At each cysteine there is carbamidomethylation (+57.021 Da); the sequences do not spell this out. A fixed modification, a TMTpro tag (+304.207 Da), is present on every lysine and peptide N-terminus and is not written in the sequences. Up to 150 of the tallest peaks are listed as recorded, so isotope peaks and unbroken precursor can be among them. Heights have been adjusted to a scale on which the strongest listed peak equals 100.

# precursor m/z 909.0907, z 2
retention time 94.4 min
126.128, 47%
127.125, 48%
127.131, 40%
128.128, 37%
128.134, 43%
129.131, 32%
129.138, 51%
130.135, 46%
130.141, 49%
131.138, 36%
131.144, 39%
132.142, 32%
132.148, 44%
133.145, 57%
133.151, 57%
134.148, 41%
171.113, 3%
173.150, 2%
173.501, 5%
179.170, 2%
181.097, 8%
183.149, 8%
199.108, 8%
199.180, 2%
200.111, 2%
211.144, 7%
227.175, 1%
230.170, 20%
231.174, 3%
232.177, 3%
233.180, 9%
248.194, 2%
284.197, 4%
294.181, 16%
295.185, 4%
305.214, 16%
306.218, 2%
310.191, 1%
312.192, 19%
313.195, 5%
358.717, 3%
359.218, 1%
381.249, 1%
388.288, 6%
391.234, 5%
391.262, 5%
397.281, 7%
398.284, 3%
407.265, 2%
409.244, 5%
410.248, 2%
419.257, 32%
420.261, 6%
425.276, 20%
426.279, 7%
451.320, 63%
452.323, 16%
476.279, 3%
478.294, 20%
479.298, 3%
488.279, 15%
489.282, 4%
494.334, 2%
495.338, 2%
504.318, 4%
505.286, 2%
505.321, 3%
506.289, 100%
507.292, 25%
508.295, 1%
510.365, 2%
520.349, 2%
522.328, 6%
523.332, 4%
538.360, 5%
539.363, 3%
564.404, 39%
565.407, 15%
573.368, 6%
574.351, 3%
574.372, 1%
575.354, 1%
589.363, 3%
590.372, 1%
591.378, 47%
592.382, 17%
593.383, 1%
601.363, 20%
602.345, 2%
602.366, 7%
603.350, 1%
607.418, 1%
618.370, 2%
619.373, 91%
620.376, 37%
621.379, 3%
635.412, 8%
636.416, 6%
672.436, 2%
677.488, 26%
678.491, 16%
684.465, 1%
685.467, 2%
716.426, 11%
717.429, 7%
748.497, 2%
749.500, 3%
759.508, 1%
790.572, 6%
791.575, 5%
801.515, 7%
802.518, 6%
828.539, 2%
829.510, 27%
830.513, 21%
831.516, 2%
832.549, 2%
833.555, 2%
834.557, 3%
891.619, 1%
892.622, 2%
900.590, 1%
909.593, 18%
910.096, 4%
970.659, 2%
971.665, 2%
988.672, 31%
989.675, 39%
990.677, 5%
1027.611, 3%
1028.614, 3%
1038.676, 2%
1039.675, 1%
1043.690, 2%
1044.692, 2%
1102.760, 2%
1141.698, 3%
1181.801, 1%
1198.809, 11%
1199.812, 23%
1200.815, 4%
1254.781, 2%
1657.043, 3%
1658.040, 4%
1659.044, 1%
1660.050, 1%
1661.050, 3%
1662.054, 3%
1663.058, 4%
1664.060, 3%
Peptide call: NSIPIPTIIIK, 0.99
Monoisotopic mass: 1816.1683 Da | Explained intensity: 88% | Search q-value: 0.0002 | Protein: SH3 and multiple ankyrin repeat domains protein 1 (Shank1, Q9WV48) | Protein positions: 1158-1168 | Organism: Rattus norvegicus | Neutral mass: 1816.167 Da | Order taken from the database: none
Identified fragments: 506.289 [b2], 619.373 [b3], 451.320 [y1], 133.151 [tag reporter], 133.145 [tag reporter], 129.138 [tag reporter], 130.141 [tag reporter], 127.125 [tag reporter], 126.128 [tag reporter], 591.378 [a3], 130.135 [tag reporter], 132.148 [tag reporter], 128.134 [tag reporter], 134.148 [tag reporter], 127.131 [tag reporter], 564.404 [y2], 989.675 [y6 isotope], 131.144 [tag reporter], 128.128 [tag reporter], 620.376 [b3 isotope], 131.138 [tag reporter], 419.257 [b1], 129.131 [tag reporter], 132.142 [tag reporter], 988.672 [y6], 829.510 [b5], 677.488 [y3], 507.292 [b2 isotope], 830.513 [b5 isotope], 425.276 [internal-IPTI], 601.363 [b3-H2O], 478.294 [a2], 312.192 [internal-IPT], 592.382 [a3 isotope], 294.181 [internal-IPT-H2O], 305.214 [cleaved tag], 452.323 [y1 isotope], 678.491 [y3 isotope], 488.279 [b2-H2O], 565.407 [y2 isotope], 716.426 [b4], 1198.809 [y8], 635.412 [internal-PIPTII], 181.097 [internal-PT-H2O], 183.149 [internal-IP-CO], 199.108 [internal-PT], 426.279 [internal-IPTI isotope], 801.515 [a5], 211.144 [internal-IP], 717.429 [b4 isotope], 602.366 [b3-H2O isotope], 522.328 [internal-PIPTI], 420.261 [b1 isotope], 636.416 [internal-PIPTII isotope], 802.518 [a5 isotope], 790.572 [y4], 313.195 [internal-IPT isotope], 391.262 [a1], 538.360 [internal-PTIII], 791.575 [y4 isotope], 409.244 [internal-PIPT], 990.677 [y6 2nd isotope], 489.282 [b2-H2O isotope], 295.185 [internal-IPT-H2O isotope], 523.332 [internal-PIPTI isotope], 479.298 [a2 isotope], 539.363 [internal-PTIII isotope], 171.113 [internal-PT-CO], 1027.611 [b7], 621.379 [b3 2nd isotope], 1028.614 [b7 isotope], 602.345 [b3-NH3], 831.516 [b5 2nd isotope], 970.659 [y6-H2O], 306.218 [cleaved tag isotope], 410.248 [internal-PIPT isotope], 200.111 [internal-PT isotope], 199.180 [internal-II-CO], 603.350 [b3-NH3 isotope], 508.295 [b2 2nd isotope], 593.383 [a3 2nd isotope], 891.619 [y5], 227.175 [internal-II]

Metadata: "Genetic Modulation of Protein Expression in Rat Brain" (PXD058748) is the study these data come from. The sample under study is from Rattus norvegicus. Experimental condition: material: whole brain. Digestion enzyme: trypsin. How were the spectra acquired? On Orbitrap Fusion, using HCD.